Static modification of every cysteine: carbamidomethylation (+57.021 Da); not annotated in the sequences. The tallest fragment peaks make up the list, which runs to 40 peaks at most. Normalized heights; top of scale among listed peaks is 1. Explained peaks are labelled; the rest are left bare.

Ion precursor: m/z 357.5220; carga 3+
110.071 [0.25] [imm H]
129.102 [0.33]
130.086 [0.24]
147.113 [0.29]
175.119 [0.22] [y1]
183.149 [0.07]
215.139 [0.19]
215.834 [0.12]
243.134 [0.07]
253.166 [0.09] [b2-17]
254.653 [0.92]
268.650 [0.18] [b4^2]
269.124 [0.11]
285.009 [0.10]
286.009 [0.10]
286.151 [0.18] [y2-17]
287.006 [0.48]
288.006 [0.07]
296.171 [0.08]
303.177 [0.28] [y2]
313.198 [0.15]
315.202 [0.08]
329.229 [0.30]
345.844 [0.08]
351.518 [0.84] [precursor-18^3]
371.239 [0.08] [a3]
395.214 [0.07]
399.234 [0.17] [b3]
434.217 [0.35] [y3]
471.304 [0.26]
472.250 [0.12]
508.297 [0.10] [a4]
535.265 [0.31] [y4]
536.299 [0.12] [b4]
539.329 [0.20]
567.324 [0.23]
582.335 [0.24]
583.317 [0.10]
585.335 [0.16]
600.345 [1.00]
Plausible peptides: {"IREHTMQR": "99%"}
Mods: none | Formula: C43H75N17O13S | Cleavages seen: 5 of 7 | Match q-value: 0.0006 | Neutral mass: 1069.544 Da | Residues whose order the peaks leave open: I1-E3

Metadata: Experimental condition: organism: microbial mat metagenome (Epsilon- and Gammaproteobacteria); material: filamentous microbial biofilm; setting: shallow-water marine gas vent, about 3 m depth; extract: total protein, Laemmli buffer and urea, in-gel trypsin digest; method: label-free nanoLC-MS/MS, C18, Q Exactive HF, data-dependent acquisition. Proteolysis was carried out with trypsin.